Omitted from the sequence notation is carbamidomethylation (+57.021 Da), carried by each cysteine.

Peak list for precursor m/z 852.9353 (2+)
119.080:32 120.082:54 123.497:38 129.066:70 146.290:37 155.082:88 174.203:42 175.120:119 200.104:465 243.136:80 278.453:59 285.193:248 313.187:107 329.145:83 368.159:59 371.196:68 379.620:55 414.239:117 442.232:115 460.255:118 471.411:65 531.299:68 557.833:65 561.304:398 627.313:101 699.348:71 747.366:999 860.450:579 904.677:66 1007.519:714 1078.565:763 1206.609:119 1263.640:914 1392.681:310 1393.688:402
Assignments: y7 (747.366), y12 (1263.640), y10 (1078.565), y9 (1007.519), y8 (860.450), b3 (200.104), y13 iso1 (1393.688), y5 (561.304), y13 (1392.681), a4 (285.193), y1 (175.120), y11 (1206.609), y4 (460.255), a5 (414.239), b5 (442.232), b4 (313.187), b7 (627.313), LE internal (243.136), b2 (129.066), GALE internal (371.196), F immonium (120.082)
Proposed sequence: AGALEGQAFLGETGLDR
Match probability: 99%
Other possibilities: none
Theoretical neutral mass: 1703.8479 Da
Error: +4.8 ppm
Share of listed intensity explained: 89%
Organism: Homo sapiens
Precursor neutral mass: 1703.856 Da
Order taken from the database: A1-G2, G11-E12, G14-D16

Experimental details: Sample organism: Homo sapiens. Dissociation method: HCD.